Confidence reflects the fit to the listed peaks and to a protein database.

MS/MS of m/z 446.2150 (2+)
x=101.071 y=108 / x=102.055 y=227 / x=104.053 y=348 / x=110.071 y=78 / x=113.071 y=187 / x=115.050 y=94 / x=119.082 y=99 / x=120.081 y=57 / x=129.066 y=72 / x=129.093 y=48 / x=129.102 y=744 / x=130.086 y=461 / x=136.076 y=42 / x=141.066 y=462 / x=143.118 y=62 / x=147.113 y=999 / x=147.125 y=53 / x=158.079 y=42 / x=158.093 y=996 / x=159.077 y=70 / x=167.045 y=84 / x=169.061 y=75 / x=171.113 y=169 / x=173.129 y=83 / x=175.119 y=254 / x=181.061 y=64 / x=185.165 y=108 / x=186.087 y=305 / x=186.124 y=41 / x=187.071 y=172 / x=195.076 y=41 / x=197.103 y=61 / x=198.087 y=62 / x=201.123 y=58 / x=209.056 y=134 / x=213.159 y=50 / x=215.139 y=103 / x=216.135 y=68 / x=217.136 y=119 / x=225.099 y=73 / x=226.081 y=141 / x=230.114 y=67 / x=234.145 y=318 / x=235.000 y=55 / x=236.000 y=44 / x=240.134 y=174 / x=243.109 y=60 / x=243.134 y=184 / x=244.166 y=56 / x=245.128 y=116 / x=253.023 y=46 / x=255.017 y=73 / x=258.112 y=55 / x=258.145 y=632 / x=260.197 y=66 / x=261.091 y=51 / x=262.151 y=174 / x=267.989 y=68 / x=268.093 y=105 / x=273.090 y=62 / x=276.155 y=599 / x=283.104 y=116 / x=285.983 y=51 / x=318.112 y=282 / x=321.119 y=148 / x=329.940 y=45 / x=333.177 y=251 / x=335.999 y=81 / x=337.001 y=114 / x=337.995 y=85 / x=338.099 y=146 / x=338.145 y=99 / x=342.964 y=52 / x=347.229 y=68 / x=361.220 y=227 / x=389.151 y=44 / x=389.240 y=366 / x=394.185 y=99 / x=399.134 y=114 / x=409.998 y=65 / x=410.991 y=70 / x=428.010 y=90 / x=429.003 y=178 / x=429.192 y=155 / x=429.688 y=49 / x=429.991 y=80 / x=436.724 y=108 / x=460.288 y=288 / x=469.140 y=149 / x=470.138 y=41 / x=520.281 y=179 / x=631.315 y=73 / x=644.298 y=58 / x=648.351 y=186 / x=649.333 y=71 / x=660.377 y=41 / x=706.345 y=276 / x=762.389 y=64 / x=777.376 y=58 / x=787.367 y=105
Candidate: not identified
Neutral mass: 890.415 Da

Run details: Digest: trypsin. The mass spectrometer used was Q Exactive Plus, with HCD as the fragmentation method.